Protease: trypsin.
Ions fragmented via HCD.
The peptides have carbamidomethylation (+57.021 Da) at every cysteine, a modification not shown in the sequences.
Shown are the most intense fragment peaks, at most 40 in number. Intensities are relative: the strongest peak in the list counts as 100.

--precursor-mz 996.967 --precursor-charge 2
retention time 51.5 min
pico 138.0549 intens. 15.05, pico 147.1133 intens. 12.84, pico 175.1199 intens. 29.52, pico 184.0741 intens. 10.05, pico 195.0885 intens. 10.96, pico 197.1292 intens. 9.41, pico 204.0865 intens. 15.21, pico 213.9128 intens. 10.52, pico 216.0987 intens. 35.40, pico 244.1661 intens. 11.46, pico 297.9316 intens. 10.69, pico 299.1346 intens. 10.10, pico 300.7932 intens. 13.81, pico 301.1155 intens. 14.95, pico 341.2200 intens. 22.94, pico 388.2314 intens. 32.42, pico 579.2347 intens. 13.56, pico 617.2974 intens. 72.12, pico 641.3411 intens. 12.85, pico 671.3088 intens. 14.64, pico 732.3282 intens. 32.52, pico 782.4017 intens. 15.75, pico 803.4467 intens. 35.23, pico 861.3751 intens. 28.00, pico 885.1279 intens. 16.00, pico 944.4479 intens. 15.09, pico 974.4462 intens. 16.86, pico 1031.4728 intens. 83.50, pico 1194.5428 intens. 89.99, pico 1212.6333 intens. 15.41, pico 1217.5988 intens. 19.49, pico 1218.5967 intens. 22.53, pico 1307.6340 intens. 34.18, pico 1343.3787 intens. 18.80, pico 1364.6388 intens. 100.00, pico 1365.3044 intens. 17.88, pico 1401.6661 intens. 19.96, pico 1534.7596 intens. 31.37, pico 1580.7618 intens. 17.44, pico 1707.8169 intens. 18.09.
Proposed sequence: SAGAGDGLGLYGLEDGGDVNR
Match confidence: firm, 99%
Competing matches: none close
Mods: none
Elemental formula: C82H129N25O33
Calculated mass: 1991.9185 Da
Explained intensity: 62%
Backbone bonds with an ion: 12 of 20
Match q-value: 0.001
Precursor neutral mass: 1991.919 Da
Cleavage: one end was not made by the enzyme
Explained peaks:
175.1199: y1
216.0987: b3
301.1155: internal GAGD
341.2200: internal GLGL
388.2314: y3
617.2974: y6
732.3282: y7
861.3751: y8
944.4479: b11-H2O
974.4462: y9
1031.4728: y10
1194.5428: y11
1307.6340: y12
1364.6388: y13
1534.7596: y15